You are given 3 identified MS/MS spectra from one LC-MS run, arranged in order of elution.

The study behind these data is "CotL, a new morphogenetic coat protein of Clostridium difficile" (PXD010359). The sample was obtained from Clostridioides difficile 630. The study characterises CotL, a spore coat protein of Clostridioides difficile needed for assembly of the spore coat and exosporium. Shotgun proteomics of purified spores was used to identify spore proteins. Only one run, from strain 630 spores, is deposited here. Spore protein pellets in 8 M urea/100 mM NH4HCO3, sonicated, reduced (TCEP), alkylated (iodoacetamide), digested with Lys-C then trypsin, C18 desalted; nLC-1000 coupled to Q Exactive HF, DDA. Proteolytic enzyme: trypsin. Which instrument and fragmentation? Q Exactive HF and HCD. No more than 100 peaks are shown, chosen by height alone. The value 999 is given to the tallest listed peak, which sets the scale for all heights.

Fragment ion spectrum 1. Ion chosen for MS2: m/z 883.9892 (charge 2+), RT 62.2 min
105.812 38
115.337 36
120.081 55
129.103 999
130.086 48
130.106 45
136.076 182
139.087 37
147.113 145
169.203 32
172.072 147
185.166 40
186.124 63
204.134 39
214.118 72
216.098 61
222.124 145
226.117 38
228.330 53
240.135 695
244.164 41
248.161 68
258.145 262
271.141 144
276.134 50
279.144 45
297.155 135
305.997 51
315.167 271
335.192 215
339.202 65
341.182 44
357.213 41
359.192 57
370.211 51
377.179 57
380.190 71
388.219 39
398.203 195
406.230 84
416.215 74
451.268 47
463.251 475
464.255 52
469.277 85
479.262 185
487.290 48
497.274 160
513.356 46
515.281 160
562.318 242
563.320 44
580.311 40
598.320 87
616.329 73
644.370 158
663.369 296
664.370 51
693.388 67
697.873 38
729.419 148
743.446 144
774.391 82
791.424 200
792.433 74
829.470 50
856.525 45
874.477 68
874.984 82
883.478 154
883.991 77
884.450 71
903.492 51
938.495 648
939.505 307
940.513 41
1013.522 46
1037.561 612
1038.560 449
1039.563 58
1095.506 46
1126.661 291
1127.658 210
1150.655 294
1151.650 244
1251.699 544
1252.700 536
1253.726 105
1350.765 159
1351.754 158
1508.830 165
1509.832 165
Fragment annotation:
y1 +K: 147.11
y2 +T: 248.16
y3 +S: 335.19
y4 +A: 406.23
y5 +G: 463.25
y6 +V: 562.32
y7 +T: 663.37
y8 +Q: 791.42
y9 +F: 938.50
y10 +V: 1037.56
y11 +I: 1150.66
y12 +T: 1251.70
y13 +V: 1350.77
y15 +GT: 1508.83
b2 +EK: 258.15
b3 +G: 315.17
b4 +T: 416.22
b5 +V: 515.28
b6 +T: 616.33
b7 +I: 729.42
y1-H2O: 129.10
y1-NH3: 130.09
y4-H2O: 388.22
y8-NH3: 774.39
b2-H2O: 240.14
b3-H2O: 297.16
b4-H2O: 398.20
b5-H2O: 497.27
b6-H2O: 598.32
a5: 487.29
p-H2O^2: 874.48
p-NH3^2: 874.98
int. KG: 186.12
int. GAS: 216.10
int. FQ: 276.13
int. GTVT: 359.19
int. FQT: 377.18
imm F: 120.08
y1-H2O isotope: 130.11
y5 isotope: 464.26
y6 isotope: 563.32
y7 isotope: 664.37
y8 isotope: 792.43
y9 isotope: 939.51
y9 2nd isotope: 940.51
y10 isotope: 1038.56
y10 2nd isotope: 1039.56
y11 isotope: 1151.65
y12 isotope: 1252.70
y15 isotope: 1509.83
Leading candidate: EKGTVTIVFQTVGASTK at M+1
Conf.: 0.99
Not ruled out: n/a
Molecular formula: C78H132N20O26; Cleavages seen: 15 of 16

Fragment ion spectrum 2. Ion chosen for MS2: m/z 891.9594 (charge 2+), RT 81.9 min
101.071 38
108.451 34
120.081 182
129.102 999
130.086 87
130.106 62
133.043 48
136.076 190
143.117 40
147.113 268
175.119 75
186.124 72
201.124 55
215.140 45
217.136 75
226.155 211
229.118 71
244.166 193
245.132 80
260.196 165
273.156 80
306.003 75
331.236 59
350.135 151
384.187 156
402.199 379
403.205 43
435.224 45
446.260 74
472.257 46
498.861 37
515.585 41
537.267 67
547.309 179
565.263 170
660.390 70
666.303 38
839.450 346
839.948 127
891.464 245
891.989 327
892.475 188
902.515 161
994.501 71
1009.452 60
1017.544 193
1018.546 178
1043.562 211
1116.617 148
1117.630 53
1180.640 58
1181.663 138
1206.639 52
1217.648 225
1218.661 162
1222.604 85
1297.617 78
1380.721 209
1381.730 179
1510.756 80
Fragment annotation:
y1 +K: 147.11
y2 +L: 260.20
y3 +A: 331.24
y4 +D: 446.26
y5 +T: 547.31
y6 +I: 660.39
y8 +EI: 902.52
y9 +D: 1017.54
y10 +V: 1116.62
y11 +T: 1217.65
y12 +Y: 1380.72
b3 +SGK: 273.16
b4 +E: 402.20
b5 +Y: 565.26
b6 +T: 666.30
b9 +VDE: 1009.45
y1-H2O: 129.10
y1-NH3: 130.09
b4-H2O: 384.19
a5: 537.27
p^2: 891.46
int. GK: 186.12
int. TV: 201.12
int. IT: 215.14
imm Y: 136.08
y1-H2O isotope: 130.11
b4 isotope: 403.21
y9 isotope: 1018.55
y10 isotope: 1117.63
y11 isotope: 1218.66
y12 isotope: 1381.73
Leading candidate: SGKEYTVDEIITDALK at M+1
Conf.: 0.99
Not ruled out: n/a
Molecular formula: C78H128N18O29; Cleavages seen: 13 of 15

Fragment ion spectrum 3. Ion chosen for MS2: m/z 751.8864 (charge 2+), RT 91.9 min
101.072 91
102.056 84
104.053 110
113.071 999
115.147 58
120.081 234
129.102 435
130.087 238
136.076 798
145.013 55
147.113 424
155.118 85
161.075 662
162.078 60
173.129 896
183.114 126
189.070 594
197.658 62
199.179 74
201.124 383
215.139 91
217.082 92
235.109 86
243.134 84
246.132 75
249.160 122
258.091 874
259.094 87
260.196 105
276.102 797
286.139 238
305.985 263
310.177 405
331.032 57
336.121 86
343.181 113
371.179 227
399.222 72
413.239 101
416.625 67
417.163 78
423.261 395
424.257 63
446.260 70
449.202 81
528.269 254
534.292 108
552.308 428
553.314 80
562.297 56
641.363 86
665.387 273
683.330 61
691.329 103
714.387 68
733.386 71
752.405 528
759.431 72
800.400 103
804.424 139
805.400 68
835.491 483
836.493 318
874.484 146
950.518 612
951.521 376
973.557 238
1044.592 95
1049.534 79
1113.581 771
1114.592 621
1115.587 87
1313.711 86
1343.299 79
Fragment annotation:
y1 +K: 147.11
y2 +Y: 310.18
y3 +L: 423.26
y4 +E: 552.31
y5 +I: 665.39
y7 +GL: 835.49
y8 +D: 950.52
y9 +Y: 1113.58
y11 +SL: 1313.71
b2 +GM: 189.07
b3 +S: 276.10
y1-H2O: 129.10
y1-NH3: 130.09
y4-H2O: 534.29
b3-H2O: 258.09
b4-H2O: 371.18
a2: 161.08
int. SL-CO: 173.13
int. SL-H2O: 183.11
int. SL: 201.12
int. IE-CO: 215.14
int. IE: 243.13
int. DGL: 286.14
int. YDG: 336.12
int. DGLI: 399.22
int. GLIE: 413.24
int. LYDG: 449.20
imm E: 102.06
imm M: 104.05
imm Y: 136.08
a2 isotope: 162.08
b3-H2O isotope: 259.09
y4 isotope: 553.31
y7 isotope: 836.49
y8 isotope: 951.52
y9 isotope: 1114.59
y9 2nd isotope: 1115.59
Leading candidate: GMSLYDGLIELYK at M+1
Conf.: 0.99
Not ruled out: n/a
Molecular formula: C69H108N14O21S; Cleavages seen: 10 of 12